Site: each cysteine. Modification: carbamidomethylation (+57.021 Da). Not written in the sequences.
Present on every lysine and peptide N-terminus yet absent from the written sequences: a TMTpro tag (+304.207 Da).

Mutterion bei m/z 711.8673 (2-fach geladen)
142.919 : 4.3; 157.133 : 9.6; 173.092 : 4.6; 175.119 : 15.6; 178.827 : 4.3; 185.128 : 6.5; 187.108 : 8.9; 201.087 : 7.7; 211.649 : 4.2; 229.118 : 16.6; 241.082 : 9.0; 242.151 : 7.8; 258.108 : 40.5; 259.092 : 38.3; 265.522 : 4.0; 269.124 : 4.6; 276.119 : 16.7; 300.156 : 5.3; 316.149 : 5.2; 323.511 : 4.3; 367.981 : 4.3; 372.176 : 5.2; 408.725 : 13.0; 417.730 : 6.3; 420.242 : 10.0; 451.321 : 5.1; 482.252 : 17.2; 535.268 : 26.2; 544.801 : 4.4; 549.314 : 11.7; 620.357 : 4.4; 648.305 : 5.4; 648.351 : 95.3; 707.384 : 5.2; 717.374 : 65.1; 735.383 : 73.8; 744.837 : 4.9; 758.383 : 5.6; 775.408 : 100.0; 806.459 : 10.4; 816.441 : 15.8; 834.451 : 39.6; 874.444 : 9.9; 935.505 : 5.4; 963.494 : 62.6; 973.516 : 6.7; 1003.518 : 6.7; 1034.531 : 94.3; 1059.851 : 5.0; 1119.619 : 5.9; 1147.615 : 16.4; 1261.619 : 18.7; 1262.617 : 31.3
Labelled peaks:
157.133: int(AL-CO)
173.092: int(EA-CO)
185.128: int(AL)
187.108: int(SV)
201.087: int(EA)
229.118: int(DI)
242.151: int(LQ)
258.108: y2-H2O
259.092: y2-NH3
276.119: y2
300.156: int(VEA)
316.149: int(DIS)
372.176: y3-NH3
420.242: b1
535.268: b2
620.357: a3
648.351: b3
707.384: a4
717.374: b4-H2O
735.383: b4
806.459: a5
816.441: b5-H2O
834.451: b5
935.505: a6
963.494: b6
1034.531: b7
1119.619: a8
1147.615: b8
Peptide call: DDISVEALQE (99%)
Modifications: only the fixed ones | Molecular formula: C54[13C]7H100N12[15N]2O24 | Calculated monoisotopic mass: 1421.7210 Da | Error: -0.7 ppm | Measured neutral mass: 1421.720 Da

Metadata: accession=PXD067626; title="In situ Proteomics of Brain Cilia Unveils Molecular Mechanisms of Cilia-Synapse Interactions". The biological material was derived from Mus musculus. The sample: extract: streptavidin-enriched biotinylated proteins; fraction: fraction 1. Digestion: trypsin. The experiment used HCD for fragmentation.